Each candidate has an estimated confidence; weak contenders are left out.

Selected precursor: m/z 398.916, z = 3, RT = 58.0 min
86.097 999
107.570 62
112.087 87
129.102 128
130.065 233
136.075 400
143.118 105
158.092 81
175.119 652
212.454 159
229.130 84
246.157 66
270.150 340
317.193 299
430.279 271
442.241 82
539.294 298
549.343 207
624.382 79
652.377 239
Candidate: PGIRDLIIAAR (99%)
Modifications: none
Calculated monoisotopic mass: 1193.7244 Da
Share of listed intensity explained: 78%
Bonds covered: 7 of 10
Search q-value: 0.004
Protein: CBS domain-containing protein (SAMN04488557_3080, A0A1I7NRG0)
Location: 101-111
Assignments:
- immonium L/I, 86.097
- immonium R-NH3, 112.087
- y1-NH3, 158.092
- y1, 175.119
- y2-NH3, 229.130
- y2, 246.157
- b5^2, 270.150
- y3, 317.193
- y4, 430.279
- int. GIRD, 442.241
- b5, 539.294
- y10^2, 549.343
- a6, 624.382
- b6, 652.377

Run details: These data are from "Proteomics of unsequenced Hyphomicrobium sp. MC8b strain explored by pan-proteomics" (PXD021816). Organism of origin: Hyphomicrobium sp. MC8b. Sample conditions: strain: MC8b; material: cells; medium: mineral minimal medium; time: exponential phase; genome: PRJEB40967. The protease used was trypsin. Note that the instrument was Q Exactive HF.